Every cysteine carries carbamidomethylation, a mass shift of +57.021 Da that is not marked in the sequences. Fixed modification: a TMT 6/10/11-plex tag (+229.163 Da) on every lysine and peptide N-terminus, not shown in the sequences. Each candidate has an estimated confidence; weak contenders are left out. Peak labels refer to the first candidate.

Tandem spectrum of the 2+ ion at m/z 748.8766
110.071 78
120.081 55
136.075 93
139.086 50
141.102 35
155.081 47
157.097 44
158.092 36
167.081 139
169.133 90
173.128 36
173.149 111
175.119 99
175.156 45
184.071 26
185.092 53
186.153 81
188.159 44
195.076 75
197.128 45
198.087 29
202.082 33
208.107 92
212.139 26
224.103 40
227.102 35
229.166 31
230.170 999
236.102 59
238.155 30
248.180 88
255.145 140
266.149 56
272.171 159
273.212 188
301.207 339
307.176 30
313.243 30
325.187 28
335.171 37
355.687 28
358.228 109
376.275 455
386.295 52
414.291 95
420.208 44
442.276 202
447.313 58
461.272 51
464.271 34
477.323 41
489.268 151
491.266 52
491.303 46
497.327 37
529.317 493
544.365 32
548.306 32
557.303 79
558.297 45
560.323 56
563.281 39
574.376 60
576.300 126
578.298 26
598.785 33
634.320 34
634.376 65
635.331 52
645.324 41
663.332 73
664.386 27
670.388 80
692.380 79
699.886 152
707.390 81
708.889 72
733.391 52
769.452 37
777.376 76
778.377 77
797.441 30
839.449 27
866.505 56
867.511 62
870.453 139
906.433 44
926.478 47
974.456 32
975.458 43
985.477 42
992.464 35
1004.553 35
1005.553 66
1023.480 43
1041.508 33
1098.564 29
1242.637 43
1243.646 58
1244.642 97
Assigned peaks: 376.275 is y1; 491.303 is y2; 301.207 is b1; 414.291 is b2; 529.317 is b3; 692.380 is b4; 839.449 is b5; 560.323 is y3-H3PO4; 707.390 is y4-H3PO4; 870.453 is y5-H3PO4; 985.477 is y6-H3PO4; 1098.564 is y7-H3PO4; 273.212 is a1; 386.295 is a2; 664.386 is a4; 699.886 is precursor-H3PO4(2+); 120.081 is imm. F; 136.075 is imm. Y; 230.170 is intact tag
Peptide call: ALDYFS[Phospho]DK
Assignment confidence: 99%
Lower-ranked matches: n/a
Modified residues: phosphorylation on S6
Chemical formula: C60[13C]8H104N11[15N]2O22P
Calculated mass: 1495.7366 Da
Share of listed intensity explained: 42%
Bond coverage: 7 of 7
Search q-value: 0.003
From protein: Bcl-2-associated transcription factor 1 (BCLAF1, Q9NYF8)
Organism: Homo sapiens
Peptide ends: one end was not made by the enzyme
Order not fixed by the main ion series: none

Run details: Species: Homo sapiens. Sample conditions: strain: HuCCT1; material: biliary tract cancer cells; extract: IMAC phosphopeptide enrichment. For digestion, trypsin was used. Data were collected on Q Exactive.